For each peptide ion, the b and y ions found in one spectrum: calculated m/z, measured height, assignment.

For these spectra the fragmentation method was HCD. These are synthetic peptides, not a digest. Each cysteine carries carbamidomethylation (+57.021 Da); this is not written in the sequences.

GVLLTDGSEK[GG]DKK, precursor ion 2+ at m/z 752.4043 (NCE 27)
147.1128; 0.05 [y1]
157.0972; 0.09 [b2]
270.1812; 0.76 [b3]
275.2078; 0.16 [y2]
383.2653; 0.14 [b4]
390.2347; 0.03 [y3]
453.2380; 0.04 [y7^2]
484.3130; 0.08 [b5]
510.7515; 0.03 [y8^2]
561.2753; 0.21 [y9^2]
599.3399; 0.05 [b6]
617.8173; 0.40 [y10^2]
632.3726; 0.06 [y4]
656.3614; 0.02 [b7]
674.3594; 0.50 [y11^2]
723.8936; 0.05 [y12^2]
743.3934; 0.43 [b8]
761.4152; 0.05 [y5]
848.4472; 0.06 [y6]
905.4687; 0.41 [y7]
1020.4956; 0.46 [y8]
1121.5433; 1.00 [y9]
1229.6008; 0.12 [b11]
1234.6273; 0.33 [y10]
1347.7114; 0.07 [y11]
1357.6958; 0.03 [b12]

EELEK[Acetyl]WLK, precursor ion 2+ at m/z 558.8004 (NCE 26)
147.1128; 0.60 [y1]
259.0925; 0.35 [b2]
260.1969; 0.31 [y2]
372.1765; 0.04 [b3]
373.2158; 0.07 [y5^2]
429.7578; 0.69 [y6^2]
446.2762; 0.60 [y3]
494.2791; 0.01 [y7^2]
501.2191; 0.02 [b4]
616.3817; 0.96 [y4]
671.3246; 0.01 [b5]
745.4243; 1.00 [y5]
857.4039; 0.02 [b6]
858.5084; 0.82 [y6]
970.4880; 0.03 [b7]
987.5510; 0.05 [y7]

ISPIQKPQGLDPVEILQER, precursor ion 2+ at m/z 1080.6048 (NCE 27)
539.3188; 0.12 [b5]
667.4138; 0.12 [b6]
811.4490; 0.19 [y14^2]
875.4783; 0.12 [y15^2]
980.5468; 0.62 [y17^2]
983.5520; 0.50 [y8]
1024.0627; 0.12 [y18^2]
1098.5790; 0.06 [y9]
1177.6576; 0.25 [b11]
1493.7958; 1.00 [y13]

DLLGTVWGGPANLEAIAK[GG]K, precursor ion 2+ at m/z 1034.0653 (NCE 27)
147.1128; 0.03 [y1]
229.1183; 0.12 [b2]
342.2024; 0.09 [b3]
389.2507; 0.12 [y2]
399.2238; 0.08 [b4]
460.2878; 0.30 [y3]
500.2715; 0.17 [b5]
536.3115; 0.04 [y9^2]
573.3719; 0.10 [y4]
584.8379; 0.01 [y10^2]
599.3399; 0.20 [b6]
613.3486; 0.02 [y11^2]
641.8593; 0.04 [y12^2]
644.4090; 0.13 [y5]
734.8990; 0.28 [y13^2]
773.4516; 0.10 [y6]
784.4332; 0.09 [y14^2]
785.4192; 0.15 [b7]
834.9570; 0.06 [y15^2]
842.4407; 0.10 [b8]
863.4678; 0.15 [y16^2]
886.5356; 0.08 [y7]
899.4622; 0.05 [b9]
920.0098; 0.15 [y17^2]
961.0125; 0.02 [b18^2]
976.5518; 0.02 [y18^2]
1000.5786; 0.08 [y8]
1168.6685; 0.37 [y10]
1181.5950; 0.02 [b12]
1225.6899; 0.37 [y11]
1282.7114; 1.00 [y12]
1294.6790; 0.03 [b13]
1468.7906; 0.95 [y13]
1494.7587; 0.01 [b15]
1567.8591; 0.15 [y14]
1668.9067; 0.02 [y15]
1725.9282; 0.08 [y16]

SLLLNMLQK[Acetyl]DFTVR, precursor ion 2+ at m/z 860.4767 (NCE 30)
175.1190; 0.17 [y1]
201.1234; 0.68 [b2]
274.1874; 0.09 [y2]
314.2074; 0.92 [b3]
375.2350; 0.22 [y3]
427.2915; 0.12 [b4]
468.2509; 0.02 [y7^2]
522.3035; 0.29 [y4]
524.7929; 0.04 [y8^2]
590.3132; 0.04 [y9^2]
637.3304; 0.38 [y5]
647.3347; 0.06 [y10^2]
672.3749; 0.18 [b6]
703.8766; 0.07 [y11^2]
760.4187; 0.03 [y12^2]
785.4590; 0.03 [b7]
807.4359; 0.52 [y6]
913.5176; 0.01 [b8]
935.4945; 0.93 [y7]
1048.5786; 0.93 [y8]
1083.6230; 0.02 [b9]
1179.6190; 0.57 [y9]
1293.6620; 1.00 [y10]
1406.7461; 0.30 [y11]
1519.8301; 0.06 [y12]

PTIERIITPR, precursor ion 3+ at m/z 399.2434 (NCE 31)
175.1190; 0.04 [y1]
199.1077; 0.03 [b2]
272.1717; 0.03 [y2]
299.1714; 0.02 [b5^2]
373.2194; 0.03 [y3]
378.2480; 0.06 [y6^2]
442.7693; 0.07 [y7^2]
486.3035; 0.03 [y4]
499.3113; 0.36 [y8^2]
549.8351; 1.00 [y9^2]
599.3875; 0.03 [y5]